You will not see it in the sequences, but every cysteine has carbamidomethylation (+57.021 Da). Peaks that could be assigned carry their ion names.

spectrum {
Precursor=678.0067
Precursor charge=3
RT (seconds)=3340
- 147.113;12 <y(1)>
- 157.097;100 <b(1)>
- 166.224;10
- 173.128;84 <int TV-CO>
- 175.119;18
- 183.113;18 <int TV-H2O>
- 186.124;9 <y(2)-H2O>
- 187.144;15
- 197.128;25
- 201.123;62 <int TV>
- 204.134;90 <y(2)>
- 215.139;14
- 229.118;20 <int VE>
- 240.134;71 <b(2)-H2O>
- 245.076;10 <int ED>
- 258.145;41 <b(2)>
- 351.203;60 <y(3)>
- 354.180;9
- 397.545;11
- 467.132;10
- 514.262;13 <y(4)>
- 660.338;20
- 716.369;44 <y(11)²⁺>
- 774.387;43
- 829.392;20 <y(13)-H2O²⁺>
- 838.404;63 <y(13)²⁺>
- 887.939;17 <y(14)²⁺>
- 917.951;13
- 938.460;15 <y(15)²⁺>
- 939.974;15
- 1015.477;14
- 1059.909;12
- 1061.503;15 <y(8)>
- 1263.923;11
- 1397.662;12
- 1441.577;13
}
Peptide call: (+43.01)-LTVEDLEKERDFYFGK (very high, 99%)
Modified residues: carbamylation on the N-terminus; Elemental formula: C92H138N22O30; Monoisotopic mass: 2030.9949 Da; Explained intensity: 74%; Bonds covered: 9 of 15; Source protein: Microtubule-associated protein RP/EB family member 1 (MAPRE1, Q15691); Location: 205-220; Organism: Homo sapiens; Precursor neutral mass: 2030.998 Da

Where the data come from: organism=Homo sapiens. Sample conditions: material: lung tissue; clinical group: adjacent non-tumor lung; method: label-free LC-MS/MS, Q Exactive, basic reversed-phase fractionation; fraction: bRPLC fraction 08. The digest was prepared with trypsin. These are HCD spectra.